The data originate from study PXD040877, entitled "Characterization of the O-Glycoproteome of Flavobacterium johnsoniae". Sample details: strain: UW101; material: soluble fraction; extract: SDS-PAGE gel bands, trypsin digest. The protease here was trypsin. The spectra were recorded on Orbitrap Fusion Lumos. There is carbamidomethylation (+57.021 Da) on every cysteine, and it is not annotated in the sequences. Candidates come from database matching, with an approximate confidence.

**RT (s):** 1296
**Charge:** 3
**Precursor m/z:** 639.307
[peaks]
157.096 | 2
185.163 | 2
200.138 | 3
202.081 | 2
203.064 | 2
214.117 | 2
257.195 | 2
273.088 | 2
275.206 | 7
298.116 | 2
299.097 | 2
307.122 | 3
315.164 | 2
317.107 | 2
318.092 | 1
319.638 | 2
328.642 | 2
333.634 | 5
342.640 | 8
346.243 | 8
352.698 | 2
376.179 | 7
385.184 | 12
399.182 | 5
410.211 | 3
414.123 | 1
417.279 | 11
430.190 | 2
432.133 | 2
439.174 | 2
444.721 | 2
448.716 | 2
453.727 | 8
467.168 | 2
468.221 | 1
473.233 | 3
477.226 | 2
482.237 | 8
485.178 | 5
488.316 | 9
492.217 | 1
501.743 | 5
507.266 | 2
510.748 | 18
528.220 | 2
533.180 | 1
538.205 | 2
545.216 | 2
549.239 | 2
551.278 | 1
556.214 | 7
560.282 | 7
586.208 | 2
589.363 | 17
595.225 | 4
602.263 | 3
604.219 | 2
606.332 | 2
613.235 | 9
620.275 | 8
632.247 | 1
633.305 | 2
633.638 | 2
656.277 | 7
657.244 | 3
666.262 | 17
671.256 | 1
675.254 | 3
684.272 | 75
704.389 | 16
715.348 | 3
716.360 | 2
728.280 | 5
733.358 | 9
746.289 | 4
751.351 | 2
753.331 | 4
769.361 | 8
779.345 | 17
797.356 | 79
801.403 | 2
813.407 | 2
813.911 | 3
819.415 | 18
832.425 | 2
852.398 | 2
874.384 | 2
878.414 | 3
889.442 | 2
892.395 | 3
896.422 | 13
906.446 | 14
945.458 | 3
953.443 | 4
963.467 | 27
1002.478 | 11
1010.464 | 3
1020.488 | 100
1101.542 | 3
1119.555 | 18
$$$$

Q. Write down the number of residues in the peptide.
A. Its length is 20 residues.

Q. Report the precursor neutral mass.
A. It comes to 1914.899 Da, via (m/z − 1.00728) × 3.

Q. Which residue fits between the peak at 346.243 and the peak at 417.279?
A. The gap is 71.036, which matches alanine (A), residue mass 71.037.

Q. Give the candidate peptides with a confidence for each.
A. [Acetyl]-TM[Oxidation]GHAGAIVGGSDDTAAAKK
Posterior probability: 0.90
Lower-ranked matches: nothing close

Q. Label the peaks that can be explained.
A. 1020.49 -> y11; 797.36 -> b8; 684.27 -> b7; 963.47 -> y10; 1119.56 -> y12; 510.75 -> y11++; 819.42 -> y8; 666.26 -> b7-H2O; 779.35 -> b8-H2O; 589.36 -> y6; 704.39 -> y7; 906.45 -> y9; 896.42 -> b9; 1002.48 -> y11-H2O; 417.28 -> y4; 733.36 -> b8-CH4SO; 488.32 -> y5; 613.24 -> b6; 620.28 -> b7-CH4SO; 482.24 -> y10++; 346.24 -> y3; 342.64 -> b7++; 769.36 -> a8; 453.73 -> y9++; 275.21 -> y2; 560.28 -> y12++; 656.28 -> a7; 556.21 -> b5; 399.18 -> b8++; 333.63 -> b7-H2O++; 485.18 -> b4; 501.74 -> y11-H2O++; 595.23 -> b6-H2O; 953.44 -> b10; 200.14 -> internal AK; 813.91 -> y18++ 13C; 1101.54 -> y12-H2O; 307.12 -> b6++; 473.23 -> y10-H2O++; 1010.46 -> b11; 878.41 -> b9-H2O; 410.21 -> y8++; 945.46 -> y10-H2O; 317.11 -> internal GGSD; 538.21 -> b5-H2O; 157.10 -> internal VG; 448.72 -> b9++; 214.12 -> internal VGG; 889.44 -> b10-CH4SO; 832.43 -> b9-CH4SO; 813.41 -> y18++; 273.09 -> b2-H2O; 633.64 -> precursor-H2O+++ 13C; 467.17 -> b4-H2O; 444.72 -> y9-H2O++; 298.12 -> b6-H2O++; 257.20 -> y2-H2O; 528.22 -> a5; 801.40 -> y8-H2O; 352.70 -> y7++; 203.06 -> internal SD; 477.23 -> b10++; 549.24 -> b6-CH4SO; 202.08 -> internal GGS; 315.16 -> internal TAAA; 633.31 -> precursor-H2O+++; 492.22 -> b5-CH4SO; 551.28 -> y12-H2O++; 468.22 -> b10-H2O++; 318.09 -> internal SDD

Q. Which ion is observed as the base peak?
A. m/z 1020.488: y11, the last 11 residues (GGSDDTAAAKK), charge 1+.